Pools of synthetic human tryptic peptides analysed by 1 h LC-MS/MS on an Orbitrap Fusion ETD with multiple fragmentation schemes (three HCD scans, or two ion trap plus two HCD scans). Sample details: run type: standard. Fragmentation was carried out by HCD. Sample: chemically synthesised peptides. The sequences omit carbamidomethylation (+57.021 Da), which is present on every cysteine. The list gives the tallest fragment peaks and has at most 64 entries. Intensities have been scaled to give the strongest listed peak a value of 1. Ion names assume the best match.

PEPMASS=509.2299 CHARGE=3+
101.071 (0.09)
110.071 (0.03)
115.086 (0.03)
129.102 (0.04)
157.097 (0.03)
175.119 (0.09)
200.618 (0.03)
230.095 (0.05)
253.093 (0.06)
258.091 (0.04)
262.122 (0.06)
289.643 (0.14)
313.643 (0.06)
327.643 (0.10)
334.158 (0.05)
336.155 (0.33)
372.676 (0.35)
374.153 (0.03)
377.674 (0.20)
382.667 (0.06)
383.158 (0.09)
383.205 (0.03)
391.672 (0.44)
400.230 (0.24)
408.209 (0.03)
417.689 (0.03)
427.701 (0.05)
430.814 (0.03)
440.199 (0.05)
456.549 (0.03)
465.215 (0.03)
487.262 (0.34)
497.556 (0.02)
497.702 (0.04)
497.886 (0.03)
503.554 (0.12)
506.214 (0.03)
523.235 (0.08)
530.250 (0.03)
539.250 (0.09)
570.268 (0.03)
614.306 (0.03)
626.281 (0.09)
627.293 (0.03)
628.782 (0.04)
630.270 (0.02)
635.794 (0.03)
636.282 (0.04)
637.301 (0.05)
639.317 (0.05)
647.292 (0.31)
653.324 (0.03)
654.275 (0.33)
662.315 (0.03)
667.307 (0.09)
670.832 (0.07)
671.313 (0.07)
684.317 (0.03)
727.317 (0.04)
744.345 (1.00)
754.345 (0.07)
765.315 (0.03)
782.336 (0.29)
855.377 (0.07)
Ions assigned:
mz,ion
744.345,y6
391.672,b7^2
372.676,y6^2
487.262,y4
654.275,b6
647.292,y5
782.336,b7
400.230,y3
503.554,precursor-NH3^3
327.643,b6^2
175.119,y1
383.158,b7-NH3^2
626.281,a6
101.071,immonium Q
523.235,b5
754.345,a7
855.377,y7-NH3
253.093,b2
262.122,b5^2
382.667,b7-H2O^2
427.701,y7-H2O^2
440.199,b8^2
637.301,y11^2
230.095,int(PC-CO)
258.091,int(PC)
628.782,y11-NH3^2
727.317,y6-NH3
506.214,b5-NH3
200.618,y3^2
383.205,y3-NH3
110.071,immonium H
408.209,int(HRGG)
765.315,b7-NH3
630.270,y5-NH3
Top candidate: DHRGGMQPCSPQR 99%
Matched intensity: 73%
Precursor neutral mass: 1524.668 Da
Stretches of unproven order: D1-H2, R3-G5, P11-Q12